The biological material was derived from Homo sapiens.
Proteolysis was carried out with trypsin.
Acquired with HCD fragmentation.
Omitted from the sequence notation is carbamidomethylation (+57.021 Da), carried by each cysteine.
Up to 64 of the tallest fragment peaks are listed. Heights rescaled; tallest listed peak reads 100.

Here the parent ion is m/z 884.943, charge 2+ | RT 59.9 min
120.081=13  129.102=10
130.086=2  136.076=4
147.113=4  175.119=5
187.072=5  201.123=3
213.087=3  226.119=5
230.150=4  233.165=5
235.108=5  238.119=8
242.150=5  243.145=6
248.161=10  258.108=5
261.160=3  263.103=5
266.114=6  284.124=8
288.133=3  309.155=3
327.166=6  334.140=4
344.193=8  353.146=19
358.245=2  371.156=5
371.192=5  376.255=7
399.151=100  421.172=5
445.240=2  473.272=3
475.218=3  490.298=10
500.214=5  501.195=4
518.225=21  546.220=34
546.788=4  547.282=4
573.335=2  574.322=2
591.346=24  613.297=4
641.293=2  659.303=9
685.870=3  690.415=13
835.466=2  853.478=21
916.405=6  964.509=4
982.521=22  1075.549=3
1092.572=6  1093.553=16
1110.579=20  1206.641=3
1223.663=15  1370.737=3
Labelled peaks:
mz,ion
120.08,F immonium
129.10,y1-H2O
130.09,y1-NH3
136.08,Y immonium
147.11,y1
187.07,internal-AD
201.12,internal-VT
213.09,b2
230.15,y2-H2O
233.17,internal-FL-CO
235.11,internal-DF-CO
242.15,internal-LQ
243.15,internal-NK
248.16,y2
258.11,internal-QE
261.16,internal-FL
263.10,internal-DF
266.11,b3-H2O
284.12,b3
334.14,internal-ADF
344.19,internal-TNK
358.25,y3-H2O
371.16,a4
371.19,internal-LQE
376.26,y3
399.15,b4
421.17,internal-QEY
445.24,internal-TNKT
473.27,y4-NH3
490.30,y4
518.23,a5
546.22,b5
546.79,y9-H2O^2
547.28,y9-NH3^2
573.34,y5-H2O
574.32,y5-NH3
591.35,y5
641.29,b6-H2O
659.30,b6
685.87,y11^2
690.42,y6
835.47,y7-H2O
853.48,y7
916.41,b8
964.51,y8-H2O
982.52,y8
1092.57,y9-H2O
1093.55,y9-NH3
1110.58,y9
1206.64,y10-NH3
1223.66,y10
1370.74,y11
First choice: (pyro)-QTADFLQEYVTNKTK (99%)
Modified residues: cyclisation to pyroglutamate on the N-terminus
Theoretical neutral mass: 1767.8679 Da
Explained intensity: 88%
Order taken from the database: Q1-T2